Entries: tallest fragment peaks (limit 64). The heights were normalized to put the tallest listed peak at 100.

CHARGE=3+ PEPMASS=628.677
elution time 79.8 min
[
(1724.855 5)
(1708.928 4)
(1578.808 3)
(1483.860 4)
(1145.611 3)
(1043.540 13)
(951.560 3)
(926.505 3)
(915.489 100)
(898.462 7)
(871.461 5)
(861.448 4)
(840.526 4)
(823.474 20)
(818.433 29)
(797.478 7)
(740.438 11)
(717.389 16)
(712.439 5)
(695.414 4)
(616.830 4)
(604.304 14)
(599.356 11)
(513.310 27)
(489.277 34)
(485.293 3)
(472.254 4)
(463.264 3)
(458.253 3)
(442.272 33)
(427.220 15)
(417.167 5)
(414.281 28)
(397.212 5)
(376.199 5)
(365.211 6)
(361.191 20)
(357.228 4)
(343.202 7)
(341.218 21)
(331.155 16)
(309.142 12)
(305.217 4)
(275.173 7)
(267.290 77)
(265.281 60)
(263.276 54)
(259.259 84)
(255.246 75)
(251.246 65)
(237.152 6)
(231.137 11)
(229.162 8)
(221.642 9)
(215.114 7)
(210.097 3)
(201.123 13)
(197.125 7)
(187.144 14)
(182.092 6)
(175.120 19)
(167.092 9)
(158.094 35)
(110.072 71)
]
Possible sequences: {"(tmtpro)-HANITQPTLDLGSGR": 0.99}
PTMs: a TMTpro tag on the N-terminus | Calculated monoisotopic mass: 1883.0186 Da | Measured neutral mass: 1883.009 Da
Peaks accounted for:
175.120	y1+ +R
376.199	y4+ +GSG
489.277	y5+ +L
604.304	y6+ +D
717.389	y7+ +L
818.433	y8+ +T
915.489	y9+ +P
458.253	y9++
1043.540	y10+ +Q
442.272	b1+ +(tmtpro)-H
221.642	b1++
513.310	b2+ +A
740.438	b4+ +NI
158.094	y1-NH3+
215.114	y2-NH3+
472.254	y5-NH3+
898.462	y9-NH3+
823.474	b5-H2O+
414.281	a1+
599.356	a3+
712.439	a4+
427.220	PTLD internal
110.072	immonium H
305.217	whole tag

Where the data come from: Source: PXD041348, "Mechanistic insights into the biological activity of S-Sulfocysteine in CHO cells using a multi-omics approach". Derived from Cricetulus griseus. Sample details: run type: fraction series; strain: CHO-K1 GS; material: cells; extract: tryptic peptides, high pH reversed-phase fraction; fraction: fraction 3. Digestion protease: trypsin. Which instrument? timsTOF Pro.